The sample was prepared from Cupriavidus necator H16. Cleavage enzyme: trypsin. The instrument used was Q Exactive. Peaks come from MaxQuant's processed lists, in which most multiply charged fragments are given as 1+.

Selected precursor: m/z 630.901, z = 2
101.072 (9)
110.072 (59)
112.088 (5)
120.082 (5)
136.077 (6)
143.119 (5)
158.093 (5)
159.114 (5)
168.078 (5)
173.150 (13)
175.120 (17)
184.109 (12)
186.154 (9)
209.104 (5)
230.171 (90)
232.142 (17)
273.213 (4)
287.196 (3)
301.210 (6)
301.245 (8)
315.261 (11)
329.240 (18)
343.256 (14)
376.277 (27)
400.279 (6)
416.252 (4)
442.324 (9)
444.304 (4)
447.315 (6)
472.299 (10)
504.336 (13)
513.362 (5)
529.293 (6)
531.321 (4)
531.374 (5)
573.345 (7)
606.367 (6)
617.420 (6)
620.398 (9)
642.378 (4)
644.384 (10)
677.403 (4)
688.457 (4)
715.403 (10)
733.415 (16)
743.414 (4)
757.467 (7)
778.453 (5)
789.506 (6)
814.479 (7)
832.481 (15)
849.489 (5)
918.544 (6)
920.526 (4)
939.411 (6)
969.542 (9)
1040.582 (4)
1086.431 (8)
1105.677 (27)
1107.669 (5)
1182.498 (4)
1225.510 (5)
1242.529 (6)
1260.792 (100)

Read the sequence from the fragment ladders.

The precursor ion (m/z 630.901, charge 2+) has a neutral mass of 1259.787 Da.

With water plus a proton (19.018) as the starting point, the y ladder from the C-terminus reads:
y1 376.277: +357.259 = K(+229.16)
y2 447.315: +71.038 = A
y3 504.336: +57.021 = G
y4 617.420: +113.084 = L/I
y5 688.457: +71.037 = A
y6 789.506: +101.049 = T
y7 918.544: +129.038 = E
Last y ion to whole peptide (MH+): 342.25 = L/I with the terminal +229.16

b-ion ladder, read starting at the N-terminus, from a single proton (1.007):
b1 343.256: +342.249 = L/I with the terminal +229.16
b2 472.299: +129.043 = E
b3 573.345: +101.046 = T
b4 644.384: +71.039 = A
b5 757.467: +113.083 = L/I
Remaining mass between the last b ion and MH+ - H2O: 485.32 = a gap, perhaps K(+229.16) + Q

The peptide in the match is [TMT6plex]-LETAIGAK[TMT6plex], at 1259.785 Da by calculation. The ladders do not distinguish L from I.

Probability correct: 99%
Interpreted peaks:
| m/z | ion |
|---|---|
| 1260.792 | prec |
| 230.171 | tag ion |
| 376.277 | y1 |
| 343.256 | b1 |
| 504.336 | y3 |
| 315.261 | a1 |
| 644.384 | b4 |
| 472.299 | b2 |
| 757.467 | b5 |
| 573.345 | b3 |
| 617.420 | y4 |
| 918.544 | y7 |
| 789.506 | y6 |
| 447.315 | y2 |
| 688.457 | y5 |
| 444.304 | a2 |